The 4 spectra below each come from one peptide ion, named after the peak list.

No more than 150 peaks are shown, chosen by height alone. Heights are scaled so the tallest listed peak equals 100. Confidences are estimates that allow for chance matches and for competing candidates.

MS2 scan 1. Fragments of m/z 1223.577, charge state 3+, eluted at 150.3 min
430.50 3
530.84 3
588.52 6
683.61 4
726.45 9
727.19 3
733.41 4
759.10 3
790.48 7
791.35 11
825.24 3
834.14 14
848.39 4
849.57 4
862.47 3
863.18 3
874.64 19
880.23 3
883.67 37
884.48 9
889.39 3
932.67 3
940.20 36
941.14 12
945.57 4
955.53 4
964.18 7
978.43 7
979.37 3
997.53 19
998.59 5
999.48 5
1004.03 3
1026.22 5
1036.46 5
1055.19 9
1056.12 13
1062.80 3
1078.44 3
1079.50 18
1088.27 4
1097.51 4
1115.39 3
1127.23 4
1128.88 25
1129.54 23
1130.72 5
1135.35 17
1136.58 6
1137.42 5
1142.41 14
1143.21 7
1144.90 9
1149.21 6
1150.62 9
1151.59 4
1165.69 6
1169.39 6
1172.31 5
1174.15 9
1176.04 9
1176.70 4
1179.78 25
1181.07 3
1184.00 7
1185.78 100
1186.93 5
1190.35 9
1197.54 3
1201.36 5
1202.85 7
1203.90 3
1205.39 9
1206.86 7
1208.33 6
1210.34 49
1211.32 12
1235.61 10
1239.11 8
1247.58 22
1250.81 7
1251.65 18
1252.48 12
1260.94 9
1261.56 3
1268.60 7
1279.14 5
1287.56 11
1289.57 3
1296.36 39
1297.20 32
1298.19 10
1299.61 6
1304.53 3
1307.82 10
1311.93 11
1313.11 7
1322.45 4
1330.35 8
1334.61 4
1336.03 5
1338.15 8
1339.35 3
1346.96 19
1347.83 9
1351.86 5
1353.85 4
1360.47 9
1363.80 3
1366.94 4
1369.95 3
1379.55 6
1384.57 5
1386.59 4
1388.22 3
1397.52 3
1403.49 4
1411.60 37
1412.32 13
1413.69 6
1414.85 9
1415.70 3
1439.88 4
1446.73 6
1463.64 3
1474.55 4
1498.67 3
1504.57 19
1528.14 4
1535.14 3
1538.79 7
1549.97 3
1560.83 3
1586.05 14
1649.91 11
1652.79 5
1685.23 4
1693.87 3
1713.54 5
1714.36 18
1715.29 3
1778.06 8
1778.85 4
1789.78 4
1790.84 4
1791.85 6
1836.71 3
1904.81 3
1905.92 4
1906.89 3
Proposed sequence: [TMT6plex]-AEERPTFDYLQSVLDDFYTATEGQYQQQP
Confidence in the match: 99%
Mods: a TMT 6/10/11-plex tag on the N-terminus | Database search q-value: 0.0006 | Measured neutral mass: 3667.709 Da
Assigned peaks: 791.35: y6+, 848.39: y7+ +G, 1078.44: y9+ +TE, 1413.69: y12+ +YTA, 1560.83: y13+ +F, 726.45: b10++, 834.14: b12++ +QS, 883.67: b13++ +V, 940.20: b14++ +L, 997.53: b15++ +D, 1055.19: b16++ +D, 1128.88: b17++ +F, 1210.34: b18++ +Y, 1260.94: b19++ +T, 1296.36: b20++ +A, 1346.96: b21++ +T, 1411.60: b22++ +E, 1251.65: b19-H2O++, 1338.15: b21-NH3++ or b21-H2O++

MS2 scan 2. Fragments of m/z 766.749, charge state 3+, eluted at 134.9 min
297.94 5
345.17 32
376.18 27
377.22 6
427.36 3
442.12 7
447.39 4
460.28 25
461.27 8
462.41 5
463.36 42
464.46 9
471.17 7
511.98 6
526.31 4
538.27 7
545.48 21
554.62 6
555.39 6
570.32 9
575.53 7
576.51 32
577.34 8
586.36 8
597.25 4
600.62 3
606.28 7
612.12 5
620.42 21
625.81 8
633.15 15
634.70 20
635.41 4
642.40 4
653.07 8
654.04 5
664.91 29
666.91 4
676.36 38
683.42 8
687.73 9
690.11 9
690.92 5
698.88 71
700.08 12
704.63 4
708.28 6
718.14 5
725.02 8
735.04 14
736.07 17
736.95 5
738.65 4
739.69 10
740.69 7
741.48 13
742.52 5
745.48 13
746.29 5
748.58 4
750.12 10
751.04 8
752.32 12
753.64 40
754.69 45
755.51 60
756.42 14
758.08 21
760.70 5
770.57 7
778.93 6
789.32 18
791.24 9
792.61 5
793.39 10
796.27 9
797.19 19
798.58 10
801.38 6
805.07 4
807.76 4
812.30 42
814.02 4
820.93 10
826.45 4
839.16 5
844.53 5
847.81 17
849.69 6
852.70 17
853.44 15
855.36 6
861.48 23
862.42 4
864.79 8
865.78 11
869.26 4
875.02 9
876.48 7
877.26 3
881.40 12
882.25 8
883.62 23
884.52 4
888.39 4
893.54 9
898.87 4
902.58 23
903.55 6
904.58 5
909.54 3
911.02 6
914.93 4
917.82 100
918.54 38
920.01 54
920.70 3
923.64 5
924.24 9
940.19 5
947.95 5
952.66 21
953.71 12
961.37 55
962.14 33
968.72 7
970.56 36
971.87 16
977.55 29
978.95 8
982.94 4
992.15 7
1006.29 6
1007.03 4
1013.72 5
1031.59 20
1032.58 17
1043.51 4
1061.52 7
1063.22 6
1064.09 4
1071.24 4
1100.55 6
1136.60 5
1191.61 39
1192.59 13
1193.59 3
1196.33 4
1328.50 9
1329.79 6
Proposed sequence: [TMT6plex]-LQVLSLSHC[Carbamidomethyl]ELITDDGIR
Confidence in the match: 99%
Mods: a TMT 6/10/11-plex tag on the N-terminus and carbamidomethylation on C9 | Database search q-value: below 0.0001 | Measured neutral mass: 2297.225 Da
Assigned peaks: 345.17: y3+ +GIR, 460.28: y4+ +D, 676.36: y6+ +TD, 789.32: y7+ +I, 902.58: y8+ +L, 1031.59: y9+ +E, 1191.61: y10+ +C[Carbamidomethyl], 664.91: y11++ +H, 570.32: b3+ +[TMT6plex]-LQV, 683.42: b4+ +L, 770.57: b5+ +S, 883.62: b6+ +L, 970.56: b7+ +S, 634.70: b9++ +HC[Carbamidomethyl], 698.88: b10++ +E, 755.51: b11++ +L, 812.30: b12++ +I, 920.01: b14++ +TD, 977.55: b15++ +D, 952.66: b7-H2O+, 690.11: b10-H2O++, 461.27: y4+ 13C, 903.55: y8+ 13C, 953.71: b7-H2O+ 13C, 1192.59: y10+ 13C

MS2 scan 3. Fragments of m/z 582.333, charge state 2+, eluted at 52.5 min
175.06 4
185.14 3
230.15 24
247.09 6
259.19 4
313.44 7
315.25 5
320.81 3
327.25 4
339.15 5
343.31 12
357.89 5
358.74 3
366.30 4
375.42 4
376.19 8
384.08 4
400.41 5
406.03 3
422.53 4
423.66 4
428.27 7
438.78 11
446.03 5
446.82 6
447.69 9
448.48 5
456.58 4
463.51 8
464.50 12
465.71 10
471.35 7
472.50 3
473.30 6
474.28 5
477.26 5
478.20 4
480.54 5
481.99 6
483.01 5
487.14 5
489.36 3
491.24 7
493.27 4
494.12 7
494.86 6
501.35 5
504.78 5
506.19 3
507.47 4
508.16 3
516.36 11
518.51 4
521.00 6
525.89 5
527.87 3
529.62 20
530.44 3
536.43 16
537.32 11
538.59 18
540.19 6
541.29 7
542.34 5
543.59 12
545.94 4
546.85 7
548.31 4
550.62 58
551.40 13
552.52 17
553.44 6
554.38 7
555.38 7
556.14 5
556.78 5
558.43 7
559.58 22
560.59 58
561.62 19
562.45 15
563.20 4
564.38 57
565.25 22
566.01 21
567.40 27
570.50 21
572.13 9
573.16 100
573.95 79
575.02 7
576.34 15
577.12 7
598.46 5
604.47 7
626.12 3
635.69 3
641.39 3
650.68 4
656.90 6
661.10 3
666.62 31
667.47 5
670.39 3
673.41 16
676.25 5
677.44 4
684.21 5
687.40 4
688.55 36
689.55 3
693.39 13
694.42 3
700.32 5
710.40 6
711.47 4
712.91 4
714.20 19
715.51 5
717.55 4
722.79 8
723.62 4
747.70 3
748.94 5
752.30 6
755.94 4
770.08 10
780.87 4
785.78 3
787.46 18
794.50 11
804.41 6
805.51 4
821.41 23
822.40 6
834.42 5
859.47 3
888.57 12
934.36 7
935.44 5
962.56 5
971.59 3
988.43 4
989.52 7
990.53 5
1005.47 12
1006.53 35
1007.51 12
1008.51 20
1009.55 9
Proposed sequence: [TMT6plex]-LQTTNTTR
Confidence in the match: 99%
Mods: a TMT 6/10/11-plex tag on the N-terminus | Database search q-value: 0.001 | Measured neutral mass: 1162.651 Da
Assigned peaks: 175.06: y1+ +R, 491.24: y4+ +NTT, 693.39: y6+ +TT, 821.41: y7+ +Q, 343.31: b1+ +[TMT6plex]-L, 471.35: b2+ +Q, 572.13: b3+ +T, 673.41: b4+ +T, 787.46: b5+ +N, 888.57: b6+ +T, 989.52: b7+ +T, 554.38: b3-H2O+, 315.25: a1+, 573.16: precursor-H2O++, 694.42: y6+ 13C, 822.40: y7+ 13C, 990.53: b7+ 13C

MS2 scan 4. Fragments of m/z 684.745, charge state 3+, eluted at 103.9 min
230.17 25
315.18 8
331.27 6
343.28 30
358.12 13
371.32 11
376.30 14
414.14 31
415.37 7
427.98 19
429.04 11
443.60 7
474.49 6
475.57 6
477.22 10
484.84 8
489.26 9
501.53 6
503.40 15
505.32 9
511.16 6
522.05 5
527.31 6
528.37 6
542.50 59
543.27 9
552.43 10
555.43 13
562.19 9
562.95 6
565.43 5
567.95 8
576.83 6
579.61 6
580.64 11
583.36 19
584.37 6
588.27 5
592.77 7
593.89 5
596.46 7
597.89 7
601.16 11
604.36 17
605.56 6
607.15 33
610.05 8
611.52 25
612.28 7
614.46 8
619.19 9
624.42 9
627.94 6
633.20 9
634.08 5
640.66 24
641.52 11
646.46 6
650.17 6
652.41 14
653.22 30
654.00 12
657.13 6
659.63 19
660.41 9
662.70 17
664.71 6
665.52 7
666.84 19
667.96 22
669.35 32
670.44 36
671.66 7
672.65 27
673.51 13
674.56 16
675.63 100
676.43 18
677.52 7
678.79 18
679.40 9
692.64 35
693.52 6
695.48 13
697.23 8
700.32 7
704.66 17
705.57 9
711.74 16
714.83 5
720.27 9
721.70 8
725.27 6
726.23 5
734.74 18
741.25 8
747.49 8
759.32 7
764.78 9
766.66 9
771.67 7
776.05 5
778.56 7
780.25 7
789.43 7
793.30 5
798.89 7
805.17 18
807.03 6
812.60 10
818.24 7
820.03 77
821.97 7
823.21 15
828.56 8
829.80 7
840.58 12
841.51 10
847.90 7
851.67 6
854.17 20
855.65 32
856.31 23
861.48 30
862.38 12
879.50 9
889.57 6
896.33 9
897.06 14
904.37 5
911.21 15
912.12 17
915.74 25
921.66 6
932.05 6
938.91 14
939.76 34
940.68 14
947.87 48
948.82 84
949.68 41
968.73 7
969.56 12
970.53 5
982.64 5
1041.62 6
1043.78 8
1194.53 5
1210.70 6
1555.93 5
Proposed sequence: [TMT6plex]-LAPISEEGK[TMT6plex]PQLVGR
Confidence in the match: 99%
Mods: a TMT 6/10/11-plex tag on the N-terminus and a TMT 6/10/11-plex tag on K9 | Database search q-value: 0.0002 | Measured neutral mass: 2051.213 Da
Assigned peaks: 331.27: y3+ +VGR, 669.35: y6+ +PQL, 542.50: y8++ +GK[TMT6plex], 607.15: y9++ +E, 714.83: y11++ +SE, 820.03: y13++ +PI, 855.65: y14++ +A, 343.28: b1+ +[TMT6plex]-L, 414.14: b2+ +A, 511.16: b3+ +P, 624.42: b4+ +I, 840.58: b6+ +SE, 969.56: b7+ +E, 692.64: b9++ +GK[TMT6plex], 741.25: b10++ +P, 805.17: b11++ +Q, 861.48: b12++ +L, 911.21: b13++ +V, 939.76: b14++ +G, 652.41: y6-NH3+, 315.18: a1+, 678.79: precursor-H2O+++, 970.53: b7+ 13C

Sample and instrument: Species of origin: Homo sapiens. The study used BioID2 proximity labeling in intact cells to find proteins that selectively interact with the GTP-bound (active) form of Gαi1. Biotinylated proteins from cells expressing BioID2-tagged Gαi1 constructs, including a constitutively active mutant, were compared by TMT 10-plex quantitative proteomics. All conditions are multiplexed in one pooled, fractionated sample. The protease used was trypsin. The instrument was Orbitrap Fusion, and the fragmentation method was CID. The fragment scans are low resolution (about ±0.5 m/z).